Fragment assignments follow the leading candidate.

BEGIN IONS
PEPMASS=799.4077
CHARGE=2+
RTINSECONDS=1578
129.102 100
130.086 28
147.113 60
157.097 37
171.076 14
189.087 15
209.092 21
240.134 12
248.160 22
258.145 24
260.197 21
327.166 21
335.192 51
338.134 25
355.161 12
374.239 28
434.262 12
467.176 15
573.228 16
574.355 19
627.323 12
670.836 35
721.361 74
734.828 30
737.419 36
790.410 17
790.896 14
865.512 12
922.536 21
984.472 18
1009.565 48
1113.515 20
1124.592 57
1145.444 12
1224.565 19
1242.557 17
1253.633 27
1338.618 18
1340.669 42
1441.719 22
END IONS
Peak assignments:
147.113	y1 +K
260.197	y2 +I
374.239	y3 +N
574.355	y5 +SI
737.419	y6 +Y
865.512	y7 +K
922.536	y8 +G
1009.565	y9 +S
1124.592	y10 +D
1253.633	y11 +E
627.323	y11^2
1340.669	y12 +S
670.836	y12^2
1441.719	y13 +T
721.361	y13^2
157.097	b2 +GV
258.145	b3 +T
1224.565	b12
1338.618	b13 +N
130.086	y1-NH3
240.134	b3-H2O
327.166	b4-H2O
129.102	a2
790.896	precursor-NH3^2
171.076	int(TS-H2O)
189.087	int(TS)
Putative IDs:
1. GVTSEDSGKYSINIK (prob. 99%)
Elemental formula: C68H112N18O26
Error: +0.8 ppm
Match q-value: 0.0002
Species: Homo sapiens
Precursor neutral mass: 1596.801 Da

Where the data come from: The sample derives from Homo sapiens. Tissue homogenized, TCA precipitated, reduced/alkylated, Lys-C/trypsin in-solution digest, C18 SepPak desalting, high-pH reversed-phase prefractionation into 12 fractions; nano-LC C18 1 h gradient, Q Exactive HF, positive ESI, data-dependent Top12 HCD. The sample: material: right atrium biopsy; clinical group: mitral valve regurgitation; fraction: 6. The protease here was trypsin. Fragmentation: HCD.